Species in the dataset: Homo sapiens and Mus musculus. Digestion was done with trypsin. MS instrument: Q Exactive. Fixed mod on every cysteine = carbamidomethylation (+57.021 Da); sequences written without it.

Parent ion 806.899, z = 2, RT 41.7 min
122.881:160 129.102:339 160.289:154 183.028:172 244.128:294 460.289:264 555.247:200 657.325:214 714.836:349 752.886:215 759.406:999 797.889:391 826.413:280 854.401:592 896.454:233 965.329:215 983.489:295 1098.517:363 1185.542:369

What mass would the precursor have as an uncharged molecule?
Applying (m/z − 1.00728) × 2 yields 1611.783 Da.

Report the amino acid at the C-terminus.
It is arginine (R).

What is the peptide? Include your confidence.
ALDKSDSHPSDALTR
Probability: 99%

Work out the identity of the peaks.
244.128: int(DK); 460.289: y4; 657.325: y12²⁺; 714.836: y13²⁺; 759.406: y7; 797.889: parent-H2O²⁺; 854.401: b8; 896.454: y8; 983.489: y9; 1098.517: y10; 1185.542: y11

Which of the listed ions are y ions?
y4, y7, y8, y9, y10, y11, y12 and y13.